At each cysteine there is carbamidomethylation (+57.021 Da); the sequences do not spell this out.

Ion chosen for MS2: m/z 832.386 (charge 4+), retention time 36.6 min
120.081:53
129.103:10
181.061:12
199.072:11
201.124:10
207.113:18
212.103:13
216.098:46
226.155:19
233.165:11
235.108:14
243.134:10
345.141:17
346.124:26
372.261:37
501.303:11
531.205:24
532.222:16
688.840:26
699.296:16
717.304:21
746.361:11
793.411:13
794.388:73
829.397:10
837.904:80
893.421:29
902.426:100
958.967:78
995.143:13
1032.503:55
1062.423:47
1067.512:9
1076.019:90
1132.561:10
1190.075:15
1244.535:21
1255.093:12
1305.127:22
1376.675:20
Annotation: imm. F = 120.081, y1-H2O = 129.103, b2-NH3 = 199.072, VT internal = 201.124, SF-CO internal = 207.113, PN internal = 212.103, b2 = 216.098, PK internal = 226.155, SF internal = 235.108, LE internal = 243.134, b3 = 345.141, TED internal = 346.124, y3 = 372.261, y4 = 501.303, b5 = 531.205, y11++ = 688.840, b7-H2O = 699.296, b7 = 717.304, y6 = 793.411, y13++ = 794.388, y14-NH3++ = 829.397, y14++ = 837.904, y15-H2O++ = 893.421, y15++ = 902.426, y16++ = 958.967, y17++ = 1032.503, b10 = 1062.423, y18-NH3++ = 1067.512, y18++ = 1076.019, y19++ = 1132.561, y20++ = 1190.075, b12-H2O = 1244.535, y22++ = 1305.127, y11 = 1376.675
Proposed peptides:
1) SQEGESVTEDISFLESPNPENKDYEEPKK with an M+1 precursor: 90%
Theoretical neutral mass: 3324.5158 Da
Cleavages seen: 16 of 28
Source protein: Protein sel-1 homolog 1 (SEL1L, Q9UBV2)
Observed mass: 3325.515 Da (M+1 peak)
Order not shown by the fragments: S1-Q2, G4-E5, S6-V7, T8-E9, P17-N18, P19-D23, Y24-E25, P27-K29

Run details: In terms of species, the sample is from Homo sapiens. Protein digestion was performed with trypsin. Fragment ions were generated by HCD.